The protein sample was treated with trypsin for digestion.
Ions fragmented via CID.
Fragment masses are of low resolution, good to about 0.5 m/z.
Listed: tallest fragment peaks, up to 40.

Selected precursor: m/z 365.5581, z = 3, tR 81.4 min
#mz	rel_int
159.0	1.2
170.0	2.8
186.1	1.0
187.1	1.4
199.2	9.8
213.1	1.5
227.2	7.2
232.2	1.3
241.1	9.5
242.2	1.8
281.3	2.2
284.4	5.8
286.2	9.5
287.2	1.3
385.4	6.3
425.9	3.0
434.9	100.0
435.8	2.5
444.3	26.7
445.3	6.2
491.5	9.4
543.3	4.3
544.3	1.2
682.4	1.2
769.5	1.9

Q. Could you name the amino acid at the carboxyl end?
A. K = lysine.

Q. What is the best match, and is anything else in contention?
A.
* IIVSDLHLGK [99%]

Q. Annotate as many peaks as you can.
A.
199.2 → a2
227.2 → b2
425.9 → y8-H2O^2
434.9 → y8^2
491.5 → y9^2
682.4 → y6
769.5 → y7

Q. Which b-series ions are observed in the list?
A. b2.

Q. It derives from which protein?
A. Uncharacterized protein (B9G79_14765, A0A1Z3NBB0, Bdellovibrio bacteriovorus), residues 26 to 35.